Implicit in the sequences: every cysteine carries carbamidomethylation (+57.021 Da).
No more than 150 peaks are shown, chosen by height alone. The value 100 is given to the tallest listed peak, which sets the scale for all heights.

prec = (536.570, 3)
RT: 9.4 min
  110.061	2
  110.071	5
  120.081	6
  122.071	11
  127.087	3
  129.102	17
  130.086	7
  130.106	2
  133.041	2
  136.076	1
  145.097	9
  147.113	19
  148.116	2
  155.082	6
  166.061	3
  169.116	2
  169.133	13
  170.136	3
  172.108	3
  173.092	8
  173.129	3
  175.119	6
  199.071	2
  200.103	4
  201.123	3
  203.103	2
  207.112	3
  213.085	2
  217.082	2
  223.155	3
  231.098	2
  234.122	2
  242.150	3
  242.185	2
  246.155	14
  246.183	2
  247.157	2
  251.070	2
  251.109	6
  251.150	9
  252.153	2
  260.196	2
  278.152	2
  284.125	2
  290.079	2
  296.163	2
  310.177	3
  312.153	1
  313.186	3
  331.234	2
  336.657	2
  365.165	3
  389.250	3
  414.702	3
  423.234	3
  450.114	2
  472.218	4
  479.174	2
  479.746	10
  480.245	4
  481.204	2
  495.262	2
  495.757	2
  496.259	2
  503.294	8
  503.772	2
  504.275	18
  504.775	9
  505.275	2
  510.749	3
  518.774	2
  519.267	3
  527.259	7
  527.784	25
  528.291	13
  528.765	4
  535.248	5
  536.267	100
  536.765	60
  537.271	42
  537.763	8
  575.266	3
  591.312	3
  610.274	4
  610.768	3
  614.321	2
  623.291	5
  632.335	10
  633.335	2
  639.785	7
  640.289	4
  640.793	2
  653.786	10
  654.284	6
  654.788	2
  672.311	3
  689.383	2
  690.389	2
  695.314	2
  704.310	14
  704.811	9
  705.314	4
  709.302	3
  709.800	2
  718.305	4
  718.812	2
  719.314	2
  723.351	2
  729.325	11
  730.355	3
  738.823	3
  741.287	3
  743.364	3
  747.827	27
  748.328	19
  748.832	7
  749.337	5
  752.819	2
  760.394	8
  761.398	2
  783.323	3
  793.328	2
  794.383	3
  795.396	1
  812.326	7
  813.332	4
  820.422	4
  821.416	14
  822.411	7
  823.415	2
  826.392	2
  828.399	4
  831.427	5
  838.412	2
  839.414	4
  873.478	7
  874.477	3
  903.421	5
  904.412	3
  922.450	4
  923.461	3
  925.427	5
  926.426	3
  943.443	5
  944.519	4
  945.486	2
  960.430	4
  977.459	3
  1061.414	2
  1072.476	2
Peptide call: ATESFEDVGHSSDAR
Conf.: very strong
Molecular formula: C65H98N20O28
Cleavages seen: 10 of 14
Specificity: one end was not made by the enzyme
Order not fixed by the main ion series: A1-T2, H10-D13
Labelled peaks: 110.07 (imm H) | 120.08 (imm F) | 145.10 (a2) | 155.08 (b2-H2O) | 173.09 (b2) | 175.12 (y1) | 246.16 (y2) | 247.16 (y2 iso1) | 284.13 (b3-H2O) | 336.66 (y6²⁺) | 365.17 (y7²⁺) | 414.70 (y8²⁺) | 472.22 (y9²⁺) | 479.17 (SFED internal) | 610.27 (y11²⁺) | 653.79 (y12²⁺) | 654.28 (y12²⁺ iso1) | 654.79 (y12²⁺ iso2) | 672.31 (y6) | 709.30 (y13-H2O²⁺) | 709.80 (y13-H2O²⁺ iso1) | 718.31 (y13²⁺) | 718.81 (y13²⁺ iso1) | 719.31 (y13²⁺ iso2) | 729.33 (y7) | 828.40 (y8) | 925.43 (y9-H2O) | 926.43 (y9-H2O iso1) | 1072.48 (y10)

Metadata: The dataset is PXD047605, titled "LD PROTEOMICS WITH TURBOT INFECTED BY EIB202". The material is from Scophthalmus maximus. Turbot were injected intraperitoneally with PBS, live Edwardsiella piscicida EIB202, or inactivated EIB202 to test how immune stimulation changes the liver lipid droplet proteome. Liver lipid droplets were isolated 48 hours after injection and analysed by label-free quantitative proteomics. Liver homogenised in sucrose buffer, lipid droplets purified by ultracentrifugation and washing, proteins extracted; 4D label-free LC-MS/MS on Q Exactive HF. Sample details: material: liver lipid droplets; time: 48 hours post-injection; treatment: PBS injection (control). Digestion protease: trypsin. Instrument: Q Exactive HF, HCD.